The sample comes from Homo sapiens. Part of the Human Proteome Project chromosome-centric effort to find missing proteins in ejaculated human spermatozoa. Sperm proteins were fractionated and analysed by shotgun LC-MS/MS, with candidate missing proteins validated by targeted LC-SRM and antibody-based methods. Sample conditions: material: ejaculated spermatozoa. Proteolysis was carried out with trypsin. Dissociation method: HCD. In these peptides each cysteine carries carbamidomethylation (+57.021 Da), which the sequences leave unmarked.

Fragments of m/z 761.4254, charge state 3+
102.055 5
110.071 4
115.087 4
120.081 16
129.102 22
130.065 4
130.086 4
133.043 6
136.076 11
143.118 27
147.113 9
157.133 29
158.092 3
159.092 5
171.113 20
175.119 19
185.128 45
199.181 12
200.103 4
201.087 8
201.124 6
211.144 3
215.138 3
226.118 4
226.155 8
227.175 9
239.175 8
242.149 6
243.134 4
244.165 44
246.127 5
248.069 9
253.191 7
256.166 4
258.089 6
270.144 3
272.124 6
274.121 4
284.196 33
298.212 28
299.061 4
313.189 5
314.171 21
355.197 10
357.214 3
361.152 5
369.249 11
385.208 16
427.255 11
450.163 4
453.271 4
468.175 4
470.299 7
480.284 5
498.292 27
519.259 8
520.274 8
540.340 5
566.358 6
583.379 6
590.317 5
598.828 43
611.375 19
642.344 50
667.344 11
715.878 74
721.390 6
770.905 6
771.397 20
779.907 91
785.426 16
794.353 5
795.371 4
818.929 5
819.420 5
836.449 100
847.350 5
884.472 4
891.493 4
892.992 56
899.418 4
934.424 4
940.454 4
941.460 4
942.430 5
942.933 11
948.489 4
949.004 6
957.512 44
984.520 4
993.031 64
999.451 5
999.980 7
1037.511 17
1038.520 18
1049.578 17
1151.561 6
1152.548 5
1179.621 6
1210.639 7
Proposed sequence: ALIAELLQFSPSARPSAGQVAR, 0.99
Modifications: none | Elemental formula: C101H168N30O30 | Calculated mass: 2281.2543 Da | Mass error: +0.0 ppm | Share of listed intensity explained: 68% | Bond coverage: 11 of 21 | Protein's organism: Homo sapiens | Measured neutral mass: 2281.254 Da
Matched peaks:
- 175.119: y1
- 785.426: y8
- 598.828: y12(2+)
- 642.344: y13(2+)
- 715.878: y14(2+)
- 779.907: y15(2+)
- 836.449: y16(2+)
- 892.992: y17(2+)
- 957.512: y18(2+)
- 993.031: y19(2+)
- 1049.578: y20(2+)
- 185.128: b2
- 298.212: b3
- 369.249: b4
- 498.292: b5
- 611.375: b6
- 158.092: y1-NH3
- 1179.621: y12-NH3
- 590.317: y12-NH3(2+)
- 770.905: y15-H2O(2+)
- 771.397: y15-NH3(2+)
- 884.472: y17-NH3(2+)
- 949.004: y18-NH3(2+)
- 984.520: y19-NH3(2+)
- 480.284: b5-H2O
- 157.133: a2
- 470.299: a5
- 583.379: a6
- 143.118: int. VA-CO
- 171.113: int. VA
- 199.181: int. LI-CO
- 201.087: int. AE
- 215.138: int. EL-CO
- 227.175: int. LI
- 242.149: int. LQ
- 243.134: int. EL
- 272.124: int. SPS
- 314.171: int. IAE
- 427.255: int. LIAE
- 102.055: imm. E
- 120.081: imm. F